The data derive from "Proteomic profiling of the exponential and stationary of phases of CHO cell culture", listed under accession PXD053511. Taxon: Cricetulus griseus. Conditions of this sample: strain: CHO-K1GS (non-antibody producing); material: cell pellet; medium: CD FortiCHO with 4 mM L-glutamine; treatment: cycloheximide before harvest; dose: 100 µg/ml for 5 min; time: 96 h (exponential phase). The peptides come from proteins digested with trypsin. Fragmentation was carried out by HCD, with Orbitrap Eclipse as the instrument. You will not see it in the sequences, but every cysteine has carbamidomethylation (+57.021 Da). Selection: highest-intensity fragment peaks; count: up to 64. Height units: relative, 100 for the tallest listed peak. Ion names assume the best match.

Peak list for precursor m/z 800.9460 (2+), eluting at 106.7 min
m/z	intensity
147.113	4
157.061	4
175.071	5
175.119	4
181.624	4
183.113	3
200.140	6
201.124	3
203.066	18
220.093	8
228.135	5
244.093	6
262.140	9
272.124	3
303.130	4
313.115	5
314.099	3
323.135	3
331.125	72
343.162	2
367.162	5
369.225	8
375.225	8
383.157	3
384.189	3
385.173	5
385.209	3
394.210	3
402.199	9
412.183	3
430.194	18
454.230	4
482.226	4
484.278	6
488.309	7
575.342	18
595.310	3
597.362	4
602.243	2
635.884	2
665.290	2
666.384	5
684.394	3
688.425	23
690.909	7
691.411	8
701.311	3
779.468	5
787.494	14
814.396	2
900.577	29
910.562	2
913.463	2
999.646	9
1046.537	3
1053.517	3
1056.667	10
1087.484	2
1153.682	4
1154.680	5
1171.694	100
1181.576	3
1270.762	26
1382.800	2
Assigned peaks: 1171.69 = y10 | 430.19 = b5 | 402.20 = a5 | 262.14 = y2 | 375.23 = y3 | 488.31 = y4 | 1154.68 = y10-H2O+i | 1153.68 = y10-H2O | 147.11 = y1 | 183.11 = b2-H2O | 201.12 = b2 | 684.39 = y6-H2O | 385.21 = GDLV internal | 412.18 = b5-H2O | 343.16 = GGDL internal
Peptide call: TVGGDLVEKVDLIDK
Certainty: high
Matched intensity: 32%
Bonds covered: 6 of 14
Order not shown by the fragments: T1-V2, G3-D5, L6-D11